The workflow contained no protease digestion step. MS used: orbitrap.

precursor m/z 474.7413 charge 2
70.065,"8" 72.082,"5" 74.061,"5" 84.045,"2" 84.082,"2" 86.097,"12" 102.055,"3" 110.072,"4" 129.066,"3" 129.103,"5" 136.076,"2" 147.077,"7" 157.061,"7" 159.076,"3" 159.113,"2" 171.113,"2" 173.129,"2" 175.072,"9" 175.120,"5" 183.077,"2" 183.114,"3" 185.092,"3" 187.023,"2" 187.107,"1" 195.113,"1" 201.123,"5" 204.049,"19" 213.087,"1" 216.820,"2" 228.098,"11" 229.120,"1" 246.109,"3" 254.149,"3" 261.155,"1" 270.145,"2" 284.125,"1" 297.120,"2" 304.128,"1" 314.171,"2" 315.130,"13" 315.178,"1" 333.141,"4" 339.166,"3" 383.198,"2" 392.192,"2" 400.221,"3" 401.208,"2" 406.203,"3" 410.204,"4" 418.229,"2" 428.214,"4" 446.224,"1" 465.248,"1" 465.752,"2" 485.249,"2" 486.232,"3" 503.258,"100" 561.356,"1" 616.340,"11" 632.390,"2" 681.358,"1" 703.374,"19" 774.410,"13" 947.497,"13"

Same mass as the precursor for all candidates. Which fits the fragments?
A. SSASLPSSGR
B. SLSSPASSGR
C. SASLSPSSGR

A
The b and y ions that match come to 10 for A, 3 for B and 7 for C.

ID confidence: 0.99
Annotation: Imm-P = 70.065 | Imm-L/I = 86.097 | a2 = 147.077 | b2-H2O = 157.061 | internal-SA = 159.076 | internal-SL-CO = 173.129 | b2 = 175.072 | y1 = 175.120 | internal-SL-H2O = 183.114 | internal-PS = 185.092 | internal-SL = 201.123 | b3-H2O = 228.098 | b3 = 246.109 | b4-H2O = 315.130 | b4 = 333.141 | y4 = 406.203 | a5 = 418.229 | b5-H2O = 428.214 | b5 = 446.224 | y5-H2O = 485.249 | y5-NH3 = 486.232 | y5 = 503.258 | y6 = 616.340 | y7 = 703.374 | y8 = 774.410